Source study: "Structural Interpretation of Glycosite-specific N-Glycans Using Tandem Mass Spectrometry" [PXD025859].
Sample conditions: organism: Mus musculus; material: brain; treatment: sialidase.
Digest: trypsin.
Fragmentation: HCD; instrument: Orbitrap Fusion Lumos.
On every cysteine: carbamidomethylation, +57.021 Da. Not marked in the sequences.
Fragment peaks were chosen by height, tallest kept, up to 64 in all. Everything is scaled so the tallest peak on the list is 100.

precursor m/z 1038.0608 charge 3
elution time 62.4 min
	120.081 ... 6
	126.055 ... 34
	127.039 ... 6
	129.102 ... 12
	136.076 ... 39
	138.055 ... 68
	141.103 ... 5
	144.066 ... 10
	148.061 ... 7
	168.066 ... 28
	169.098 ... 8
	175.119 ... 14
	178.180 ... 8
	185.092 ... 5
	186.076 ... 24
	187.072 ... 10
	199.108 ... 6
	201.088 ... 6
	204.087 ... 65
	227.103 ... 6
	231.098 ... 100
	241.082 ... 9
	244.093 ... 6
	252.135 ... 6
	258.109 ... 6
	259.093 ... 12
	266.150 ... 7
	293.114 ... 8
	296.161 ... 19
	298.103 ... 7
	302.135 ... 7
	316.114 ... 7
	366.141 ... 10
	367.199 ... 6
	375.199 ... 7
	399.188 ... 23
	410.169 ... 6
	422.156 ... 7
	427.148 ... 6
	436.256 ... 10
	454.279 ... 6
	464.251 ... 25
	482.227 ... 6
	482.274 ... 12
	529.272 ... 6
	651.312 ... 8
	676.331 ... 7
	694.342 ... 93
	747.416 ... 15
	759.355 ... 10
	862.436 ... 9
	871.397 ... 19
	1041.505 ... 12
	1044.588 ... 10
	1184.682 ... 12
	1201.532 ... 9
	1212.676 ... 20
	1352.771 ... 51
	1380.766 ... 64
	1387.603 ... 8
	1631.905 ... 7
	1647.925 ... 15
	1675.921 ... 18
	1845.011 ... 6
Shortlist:
- GGSGHCDCQ(+0.98)AGYGGEACGQ(+0.98)CGLGYFEAER (uncertain, 60%)
- GGSGHCDCQAGYGGEACGQ(+0.98)CGLGYFEAER via the M+1 peak (outside chance, 15%)
Neutral mass: 3111.161 Da
Labelled peaks, assuming the first:
m/z 175.119: y1
m/z 375.199: y3
m/z 651.312: y5
m/z 871.397: y7
m/z 1041.505: y9
m/z 1201.532: y10
m/z 1387.603: y12
m/z 120.081: immonium F
m/z 136.076: immonium Y